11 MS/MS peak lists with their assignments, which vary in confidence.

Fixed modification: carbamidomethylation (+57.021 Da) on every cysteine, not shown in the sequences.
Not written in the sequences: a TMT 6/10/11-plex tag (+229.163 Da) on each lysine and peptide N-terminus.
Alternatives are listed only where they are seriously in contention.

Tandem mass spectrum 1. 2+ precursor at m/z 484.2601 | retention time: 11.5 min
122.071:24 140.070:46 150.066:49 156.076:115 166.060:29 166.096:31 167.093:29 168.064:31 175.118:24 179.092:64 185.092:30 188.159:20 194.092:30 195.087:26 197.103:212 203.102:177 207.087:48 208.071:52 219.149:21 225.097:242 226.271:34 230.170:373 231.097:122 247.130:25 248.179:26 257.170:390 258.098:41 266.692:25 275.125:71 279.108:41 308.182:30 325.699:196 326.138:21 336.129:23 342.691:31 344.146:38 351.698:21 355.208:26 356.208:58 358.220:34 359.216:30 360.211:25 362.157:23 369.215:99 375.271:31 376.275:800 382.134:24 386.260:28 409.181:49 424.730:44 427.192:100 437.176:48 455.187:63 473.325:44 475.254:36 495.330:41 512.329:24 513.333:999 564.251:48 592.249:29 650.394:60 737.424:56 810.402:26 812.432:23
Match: unassigned
Neutral mass: 966.506 Da

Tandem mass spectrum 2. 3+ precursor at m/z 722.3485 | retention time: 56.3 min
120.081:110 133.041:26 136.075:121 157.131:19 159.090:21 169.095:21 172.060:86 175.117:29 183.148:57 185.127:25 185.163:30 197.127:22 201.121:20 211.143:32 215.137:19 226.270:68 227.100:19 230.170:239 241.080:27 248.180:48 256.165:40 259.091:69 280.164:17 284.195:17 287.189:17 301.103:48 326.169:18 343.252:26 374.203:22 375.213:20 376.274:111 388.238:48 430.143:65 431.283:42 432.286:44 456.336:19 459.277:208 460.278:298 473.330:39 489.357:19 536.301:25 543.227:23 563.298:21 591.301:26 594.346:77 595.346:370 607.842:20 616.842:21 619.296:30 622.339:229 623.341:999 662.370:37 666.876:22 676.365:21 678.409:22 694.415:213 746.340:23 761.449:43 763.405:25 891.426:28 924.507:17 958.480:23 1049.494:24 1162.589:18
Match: unknown
Neutral mass: 2164.024 Da

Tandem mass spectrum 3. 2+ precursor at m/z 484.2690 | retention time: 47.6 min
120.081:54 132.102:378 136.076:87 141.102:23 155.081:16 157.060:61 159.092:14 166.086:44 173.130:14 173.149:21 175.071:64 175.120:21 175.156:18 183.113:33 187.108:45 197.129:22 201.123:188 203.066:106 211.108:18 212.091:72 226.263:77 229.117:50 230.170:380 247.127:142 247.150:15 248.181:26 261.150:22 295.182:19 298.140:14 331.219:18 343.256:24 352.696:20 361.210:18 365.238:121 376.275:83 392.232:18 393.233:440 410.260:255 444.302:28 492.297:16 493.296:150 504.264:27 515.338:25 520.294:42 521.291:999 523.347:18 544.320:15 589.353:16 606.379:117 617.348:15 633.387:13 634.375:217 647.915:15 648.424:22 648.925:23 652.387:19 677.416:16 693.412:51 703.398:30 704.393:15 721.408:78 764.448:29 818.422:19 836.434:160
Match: unassigned
Neutral mass: 966.523 Da

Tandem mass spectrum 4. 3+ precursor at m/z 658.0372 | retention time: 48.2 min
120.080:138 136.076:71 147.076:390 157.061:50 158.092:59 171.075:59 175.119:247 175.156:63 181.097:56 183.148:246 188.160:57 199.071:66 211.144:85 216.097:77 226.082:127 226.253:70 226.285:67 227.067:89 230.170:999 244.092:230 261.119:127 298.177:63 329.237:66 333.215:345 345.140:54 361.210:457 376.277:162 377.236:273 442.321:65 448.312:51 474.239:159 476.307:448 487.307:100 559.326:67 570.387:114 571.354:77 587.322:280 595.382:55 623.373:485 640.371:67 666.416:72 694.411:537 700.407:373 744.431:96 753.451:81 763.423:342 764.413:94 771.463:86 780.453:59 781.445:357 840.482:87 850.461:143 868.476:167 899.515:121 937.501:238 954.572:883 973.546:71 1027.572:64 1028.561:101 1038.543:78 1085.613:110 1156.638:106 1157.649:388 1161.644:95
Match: unidentified
Neutral mass: 1971.090 Da

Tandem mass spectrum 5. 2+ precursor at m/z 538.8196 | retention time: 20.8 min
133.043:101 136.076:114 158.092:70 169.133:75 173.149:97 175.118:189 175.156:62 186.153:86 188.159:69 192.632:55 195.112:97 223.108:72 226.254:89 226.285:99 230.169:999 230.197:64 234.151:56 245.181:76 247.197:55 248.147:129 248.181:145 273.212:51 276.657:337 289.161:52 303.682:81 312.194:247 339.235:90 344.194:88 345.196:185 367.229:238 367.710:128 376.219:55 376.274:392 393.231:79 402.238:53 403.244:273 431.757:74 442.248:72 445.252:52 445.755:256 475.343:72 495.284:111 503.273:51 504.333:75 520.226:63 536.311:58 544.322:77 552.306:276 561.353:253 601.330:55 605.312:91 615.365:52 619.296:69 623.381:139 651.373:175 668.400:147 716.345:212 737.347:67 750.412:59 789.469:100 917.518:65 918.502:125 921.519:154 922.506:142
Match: none found
Neutral mass: 1075.625 Da

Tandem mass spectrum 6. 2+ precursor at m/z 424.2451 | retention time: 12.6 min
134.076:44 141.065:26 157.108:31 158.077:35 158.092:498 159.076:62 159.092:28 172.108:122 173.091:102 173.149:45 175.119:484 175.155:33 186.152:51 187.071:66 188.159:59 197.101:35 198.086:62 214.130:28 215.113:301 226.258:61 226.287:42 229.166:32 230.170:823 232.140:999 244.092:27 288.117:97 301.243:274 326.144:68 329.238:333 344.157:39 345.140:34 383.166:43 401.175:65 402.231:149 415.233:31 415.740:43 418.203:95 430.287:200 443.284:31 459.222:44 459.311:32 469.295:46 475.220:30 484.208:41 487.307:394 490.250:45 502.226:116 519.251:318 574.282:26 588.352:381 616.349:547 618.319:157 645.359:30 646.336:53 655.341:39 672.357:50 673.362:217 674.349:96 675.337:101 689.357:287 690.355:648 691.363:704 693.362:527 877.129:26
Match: unassigned
Neutral mass: 846.476 Da

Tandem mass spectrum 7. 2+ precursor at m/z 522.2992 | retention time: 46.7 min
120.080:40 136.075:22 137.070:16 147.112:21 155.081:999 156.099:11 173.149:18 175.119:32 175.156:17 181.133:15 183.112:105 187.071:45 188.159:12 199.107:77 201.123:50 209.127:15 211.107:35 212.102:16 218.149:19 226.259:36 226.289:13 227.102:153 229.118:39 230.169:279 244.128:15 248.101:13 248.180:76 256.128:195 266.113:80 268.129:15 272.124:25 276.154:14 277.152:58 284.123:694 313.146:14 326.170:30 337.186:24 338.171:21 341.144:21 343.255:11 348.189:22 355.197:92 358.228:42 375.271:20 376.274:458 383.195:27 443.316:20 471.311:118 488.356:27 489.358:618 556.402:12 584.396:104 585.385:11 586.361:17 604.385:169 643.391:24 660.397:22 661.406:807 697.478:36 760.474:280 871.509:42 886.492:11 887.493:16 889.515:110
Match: no peptide assigned
Neutral mass: 1042.584 Da

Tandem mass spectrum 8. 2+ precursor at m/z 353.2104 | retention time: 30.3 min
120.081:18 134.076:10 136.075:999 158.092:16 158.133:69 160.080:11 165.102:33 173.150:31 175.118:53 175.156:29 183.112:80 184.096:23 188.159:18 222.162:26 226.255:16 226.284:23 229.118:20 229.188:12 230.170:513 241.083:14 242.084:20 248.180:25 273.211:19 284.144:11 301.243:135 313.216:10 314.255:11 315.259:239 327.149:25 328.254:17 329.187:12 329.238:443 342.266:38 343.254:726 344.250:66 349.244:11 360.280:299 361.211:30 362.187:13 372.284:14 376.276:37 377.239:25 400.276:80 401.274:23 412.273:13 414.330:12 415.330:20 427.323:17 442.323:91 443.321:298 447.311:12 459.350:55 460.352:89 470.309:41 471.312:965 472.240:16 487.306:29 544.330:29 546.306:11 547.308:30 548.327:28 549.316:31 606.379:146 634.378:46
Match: no reliable match
Neutral mass: 704.406 Da

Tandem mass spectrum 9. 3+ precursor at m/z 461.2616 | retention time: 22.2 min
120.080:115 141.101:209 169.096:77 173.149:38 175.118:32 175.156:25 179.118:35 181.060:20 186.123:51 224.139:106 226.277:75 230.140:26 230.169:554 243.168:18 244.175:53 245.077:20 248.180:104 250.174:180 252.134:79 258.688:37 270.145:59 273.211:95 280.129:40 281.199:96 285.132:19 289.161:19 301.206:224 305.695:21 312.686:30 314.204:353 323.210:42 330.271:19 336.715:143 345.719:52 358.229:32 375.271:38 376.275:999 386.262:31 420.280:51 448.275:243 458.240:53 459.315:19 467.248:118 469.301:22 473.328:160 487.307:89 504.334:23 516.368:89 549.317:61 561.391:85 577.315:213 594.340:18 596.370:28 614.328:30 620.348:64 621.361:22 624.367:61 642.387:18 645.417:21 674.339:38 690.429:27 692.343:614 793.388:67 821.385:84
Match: not identified
Neutral mass: 1380.763 Da

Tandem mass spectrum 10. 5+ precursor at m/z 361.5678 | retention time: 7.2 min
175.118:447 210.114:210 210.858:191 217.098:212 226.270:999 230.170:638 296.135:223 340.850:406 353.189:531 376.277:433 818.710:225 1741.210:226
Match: no reliable match
Neutral mass: 1802.803 Da

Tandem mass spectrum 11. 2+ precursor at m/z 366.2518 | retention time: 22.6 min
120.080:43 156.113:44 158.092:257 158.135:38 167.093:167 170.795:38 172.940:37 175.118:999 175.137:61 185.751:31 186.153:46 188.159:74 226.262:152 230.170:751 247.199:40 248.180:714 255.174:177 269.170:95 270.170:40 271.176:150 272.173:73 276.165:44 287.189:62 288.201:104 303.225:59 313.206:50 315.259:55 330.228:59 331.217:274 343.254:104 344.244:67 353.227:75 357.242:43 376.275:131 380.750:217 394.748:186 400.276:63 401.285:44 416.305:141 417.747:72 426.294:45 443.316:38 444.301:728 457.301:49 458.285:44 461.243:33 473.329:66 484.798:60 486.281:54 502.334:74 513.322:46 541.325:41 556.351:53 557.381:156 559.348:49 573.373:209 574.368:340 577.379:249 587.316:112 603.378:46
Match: no confident match
Neutral mass: 730.489 Da

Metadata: The specimen is from Homo sapiens. Protein digestion was performed with trypsin. Recorded with HCD fragmentation (instrument: Orbitrap Fusion).